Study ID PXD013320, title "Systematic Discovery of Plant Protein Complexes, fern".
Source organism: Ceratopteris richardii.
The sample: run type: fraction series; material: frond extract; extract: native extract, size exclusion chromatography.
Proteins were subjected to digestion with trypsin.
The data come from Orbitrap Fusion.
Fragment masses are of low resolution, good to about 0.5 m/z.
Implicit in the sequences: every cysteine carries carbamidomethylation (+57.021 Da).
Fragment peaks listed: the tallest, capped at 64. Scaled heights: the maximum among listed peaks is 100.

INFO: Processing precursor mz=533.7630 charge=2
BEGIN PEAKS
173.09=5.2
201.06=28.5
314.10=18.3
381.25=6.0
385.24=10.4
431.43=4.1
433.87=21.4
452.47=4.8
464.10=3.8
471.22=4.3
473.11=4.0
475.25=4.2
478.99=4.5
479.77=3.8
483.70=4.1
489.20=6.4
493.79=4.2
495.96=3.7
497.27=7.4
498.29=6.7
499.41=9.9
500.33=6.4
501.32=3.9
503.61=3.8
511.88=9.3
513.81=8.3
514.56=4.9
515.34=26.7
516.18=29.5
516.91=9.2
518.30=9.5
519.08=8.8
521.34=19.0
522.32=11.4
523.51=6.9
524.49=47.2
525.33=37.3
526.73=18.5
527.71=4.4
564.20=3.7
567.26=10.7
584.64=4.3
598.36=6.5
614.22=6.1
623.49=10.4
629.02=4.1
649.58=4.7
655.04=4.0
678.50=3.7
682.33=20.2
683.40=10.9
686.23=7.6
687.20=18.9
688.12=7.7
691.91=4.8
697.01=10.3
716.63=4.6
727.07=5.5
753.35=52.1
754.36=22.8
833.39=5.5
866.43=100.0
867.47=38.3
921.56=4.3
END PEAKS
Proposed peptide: AELADWFSK
Conf.: very strong
Chemical formula: C50H71N11O15
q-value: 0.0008
Source protein: Amine oxidase domain-containing protein (KP509_30G068700, A0A8T2R5S4)
Protein's organism: Ceratopteris richardii
Peak assignments:
381.25 → y3
567.26 → y4
682.33 → y5
753.35 → y6
866.43 → y7
433.87 → y7 2+
201.06 → b2
314.10 → b3
385.24 → b4
686.23 → b6
833.39 → b7
173.09 → a2
524.49 → parent-H2O 2+
683.40 → y5 13C
754.36 → y6 13C
867.47 → y7 13C